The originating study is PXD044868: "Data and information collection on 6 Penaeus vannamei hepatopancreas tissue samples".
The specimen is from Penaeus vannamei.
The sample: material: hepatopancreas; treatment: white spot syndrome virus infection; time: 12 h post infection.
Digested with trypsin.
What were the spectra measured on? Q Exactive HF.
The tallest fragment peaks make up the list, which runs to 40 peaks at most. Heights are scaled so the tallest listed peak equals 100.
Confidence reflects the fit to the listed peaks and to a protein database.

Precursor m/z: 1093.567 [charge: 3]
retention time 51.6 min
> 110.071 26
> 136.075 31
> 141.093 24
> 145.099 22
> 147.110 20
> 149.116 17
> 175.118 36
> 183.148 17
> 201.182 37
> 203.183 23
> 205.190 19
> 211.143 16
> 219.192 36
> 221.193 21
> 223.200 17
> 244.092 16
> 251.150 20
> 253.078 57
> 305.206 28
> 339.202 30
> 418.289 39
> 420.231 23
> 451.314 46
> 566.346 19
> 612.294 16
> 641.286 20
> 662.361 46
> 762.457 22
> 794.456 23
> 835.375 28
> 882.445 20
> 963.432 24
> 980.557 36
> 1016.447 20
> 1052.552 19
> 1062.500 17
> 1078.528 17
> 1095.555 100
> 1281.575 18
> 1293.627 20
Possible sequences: {"LHLQSTDYGNFLANEASPLQVSVIDDK(+304.21)": "60%", "another sequence or form": "40%"}
Peak annotations: 110.071 is imm H, 136.075 is imm Y, 251.150 is b2, 339.202 is int PLQ, 451.314 is y1, 566.346 is y2, 662.361 is b6-H2O, 794.456 is y4, 980.557 is y6